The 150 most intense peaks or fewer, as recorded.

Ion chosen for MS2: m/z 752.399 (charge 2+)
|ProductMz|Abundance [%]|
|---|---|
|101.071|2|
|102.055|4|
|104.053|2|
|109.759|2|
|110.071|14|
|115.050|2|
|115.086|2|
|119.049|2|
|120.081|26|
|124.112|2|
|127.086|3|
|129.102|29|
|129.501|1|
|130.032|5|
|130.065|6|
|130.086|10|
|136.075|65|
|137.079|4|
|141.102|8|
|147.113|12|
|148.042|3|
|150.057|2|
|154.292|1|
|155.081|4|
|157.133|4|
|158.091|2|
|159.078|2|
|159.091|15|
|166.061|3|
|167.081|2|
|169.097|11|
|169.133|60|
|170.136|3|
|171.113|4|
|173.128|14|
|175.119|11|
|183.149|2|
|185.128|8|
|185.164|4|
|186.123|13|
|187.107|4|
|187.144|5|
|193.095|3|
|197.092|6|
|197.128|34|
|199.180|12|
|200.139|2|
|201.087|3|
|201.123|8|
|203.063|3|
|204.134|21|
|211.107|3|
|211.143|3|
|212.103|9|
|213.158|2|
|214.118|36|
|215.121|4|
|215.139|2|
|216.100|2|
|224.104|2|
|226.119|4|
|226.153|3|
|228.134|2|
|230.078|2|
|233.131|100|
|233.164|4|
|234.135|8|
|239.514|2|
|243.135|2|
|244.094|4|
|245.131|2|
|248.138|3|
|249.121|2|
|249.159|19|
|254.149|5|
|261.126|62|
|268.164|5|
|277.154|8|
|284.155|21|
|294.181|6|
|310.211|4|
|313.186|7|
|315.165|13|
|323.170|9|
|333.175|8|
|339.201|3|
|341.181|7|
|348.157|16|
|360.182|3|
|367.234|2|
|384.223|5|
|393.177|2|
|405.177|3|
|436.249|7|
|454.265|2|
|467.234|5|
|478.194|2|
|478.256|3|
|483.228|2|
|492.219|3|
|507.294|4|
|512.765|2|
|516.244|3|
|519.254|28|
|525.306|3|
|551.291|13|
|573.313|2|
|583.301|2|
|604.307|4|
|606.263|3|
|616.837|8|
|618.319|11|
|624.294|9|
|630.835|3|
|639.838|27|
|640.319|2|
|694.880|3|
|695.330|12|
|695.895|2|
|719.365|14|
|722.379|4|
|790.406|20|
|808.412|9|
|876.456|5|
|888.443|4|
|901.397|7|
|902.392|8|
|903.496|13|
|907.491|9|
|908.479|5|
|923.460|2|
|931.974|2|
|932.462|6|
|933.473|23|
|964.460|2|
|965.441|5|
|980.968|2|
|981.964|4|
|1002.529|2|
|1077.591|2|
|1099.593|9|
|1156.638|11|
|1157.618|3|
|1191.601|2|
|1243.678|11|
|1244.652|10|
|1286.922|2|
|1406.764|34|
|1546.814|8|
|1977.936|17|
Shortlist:
  M[Oxidation]LSGPVLATVWEGK [very high]
PTMs: oxidation on M1 | Elemental formula: C68H110N16O20S | Calculated mass: 1502.7803 Da | Matched intensity: 37% | Specificity: one end was not made by the enzyme | Order not fixed by the main ion series: M1-L2, P5-V6
Identified fragments:
* 233.13 = a2
* 261.13 = b2
* 197.13 = b2-CH4SO
* 129.10 = y1-H2O
* 519.25 = y4
* 204.13 = y2
* 790.41 = y7
* 348.16 = b3
* 159.09 = W immonium
* 719.37 = y6
* 315.17 = y3-H2O
* 186.12 = y2-H2O
* 903.50 = y8
* 147.11 = y1
* 618.32 = y5
* 1156.64 = y11
* 1243.68 = y12
* 130.09 = y1-NH3
* 333.18 = y3
* 234.14 = a2 isotope
* 341.18 = b4-CH4SO
* 254.15 = GPV internal
* 310.21 = PVL internal
* 187.11 = y2-NH3
* 102.06 = E immonium
* 405.18 = b4
* 516.24 = TVWE internal
* 367.23 = GPVL internal
* 104.05 = M immonium

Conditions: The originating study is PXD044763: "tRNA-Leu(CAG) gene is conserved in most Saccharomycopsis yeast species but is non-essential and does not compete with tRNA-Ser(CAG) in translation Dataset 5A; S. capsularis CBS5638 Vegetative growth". The analysed material came from Saccharomycopsis capsularis. The protein sample was treated with trypsin for digestion. Note that the instrument was Q Exactive. The peak lists were processed by MaxQuant, which moves fragments of known charge to their 1+ m/z.